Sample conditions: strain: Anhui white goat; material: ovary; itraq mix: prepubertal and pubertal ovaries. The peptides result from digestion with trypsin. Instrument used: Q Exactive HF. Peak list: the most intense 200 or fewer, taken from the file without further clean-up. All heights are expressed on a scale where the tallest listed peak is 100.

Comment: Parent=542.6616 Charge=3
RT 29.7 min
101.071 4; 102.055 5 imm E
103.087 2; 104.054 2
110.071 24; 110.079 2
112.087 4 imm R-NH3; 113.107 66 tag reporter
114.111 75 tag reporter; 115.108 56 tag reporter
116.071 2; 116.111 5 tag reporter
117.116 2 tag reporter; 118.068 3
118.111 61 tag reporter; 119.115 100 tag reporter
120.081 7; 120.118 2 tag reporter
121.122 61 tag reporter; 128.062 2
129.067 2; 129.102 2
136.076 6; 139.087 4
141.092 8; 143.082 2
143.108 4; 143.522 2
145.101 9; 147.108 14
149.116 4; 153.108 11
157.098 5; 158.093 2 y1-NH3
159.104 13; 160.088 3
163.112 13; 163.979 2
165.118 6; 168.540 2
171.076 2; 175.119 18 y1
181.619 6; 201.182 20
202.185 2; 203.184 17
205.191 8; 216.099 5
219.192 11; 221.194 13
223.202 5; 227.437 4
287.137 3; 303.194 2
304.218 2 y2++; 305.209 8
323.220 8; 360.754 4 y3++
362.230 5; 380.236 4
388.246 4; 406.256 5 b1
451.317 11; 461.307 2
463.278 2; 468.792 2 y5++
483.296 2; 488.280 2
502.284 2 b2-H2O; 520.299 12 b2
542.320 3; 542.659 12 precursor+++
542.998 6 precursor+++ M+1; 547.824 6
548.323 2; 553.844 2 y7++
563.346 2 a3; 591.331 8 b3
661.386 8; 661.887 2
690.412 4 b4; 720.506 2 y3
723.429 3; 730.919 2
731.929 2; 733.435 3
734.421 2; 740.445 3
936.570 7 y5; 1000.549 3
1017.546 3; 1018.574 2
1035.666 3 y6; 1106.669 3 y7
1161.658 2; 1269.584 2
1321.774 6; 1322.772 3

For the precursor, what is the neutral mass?
1624.963 Da, where the mass equals 3 times (m/z − 1.00728).

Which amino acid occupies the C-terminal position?
That is arginine (R).

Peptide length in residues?
The peptide has 9 residues.

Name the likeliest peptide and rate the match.
[+304.2054]-TNAVSEIK[+304.2054]R - confident

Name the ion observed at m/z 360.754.
Identity of m/z 360.754: y3++ - the last 3 residues (IKR), charge 2+.

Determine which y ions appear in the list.
y1, y2, y3, y5, y6 and y7.